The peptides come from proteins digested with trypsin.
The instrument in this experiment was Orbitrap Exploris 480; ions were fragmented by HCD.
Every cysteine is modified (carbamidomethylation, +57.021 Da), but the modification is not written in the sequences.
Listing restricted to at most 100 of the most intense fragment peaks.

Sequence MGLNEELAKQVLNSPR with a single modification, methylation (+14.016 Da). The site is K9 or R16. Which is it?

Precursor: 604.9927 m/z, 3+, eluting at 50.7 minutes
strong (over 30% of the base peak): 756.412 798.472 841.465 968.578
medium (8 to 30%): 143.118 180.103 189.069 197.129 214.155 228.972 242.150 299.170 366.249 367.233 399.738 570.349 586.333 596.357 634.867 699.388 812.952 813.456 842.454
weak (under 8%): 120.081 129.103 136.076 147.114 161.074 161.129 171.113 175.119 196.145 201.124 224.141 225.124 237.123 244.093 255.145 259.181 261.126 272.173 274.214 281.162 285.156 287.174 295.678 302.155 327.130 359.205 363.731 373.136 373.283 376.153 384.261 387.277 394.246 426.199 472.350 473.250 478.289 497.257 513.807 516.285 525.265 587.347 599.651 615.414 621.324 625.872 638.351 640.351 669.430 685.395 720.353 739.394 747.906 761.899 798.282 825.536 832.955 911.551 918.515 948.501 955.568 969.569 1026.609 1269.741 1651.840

The modification sits at K9, so the peptide is MGLNEELAK(+14.02)QVLNSPR. The signal assigned to y3²⁺ at 180.103, y5 at 586.333 and y7 at 813.456 is compatible with K9 and not with R16.

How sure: highly likely, 90%
Fragment annotation:
- y15²⁺, 841.465
- y13²⁺, 756.412
- y7, 813.456
- y11²⁺, 634.867
- b2, 189.069
- y12²⁺, 699.388
- y14²⁺, 812.952
- y5, 586.333
- y10²⁺, 570.349
- y3²⁺, 180.103
- y4²⁺, 237.123
- y8²⁺, 478.289
- y9, 1026.609
- y8, 955.568
- y15-NH3²⁺, 832.955
- y4, 473.250
- y6, 685.395
- y13-NH3²⁺, 747.906
- y2, 272.173
- y9²⁺, 513.807
- b3, 302.155
- y1, 175.119
- y3, 359.205
- internal-NEE, 373.136
- y5-NH3²⁺, 285.156
- y2-NH3, 255.145
- a2, 161.074
- y11-H2O²⁺, 625.872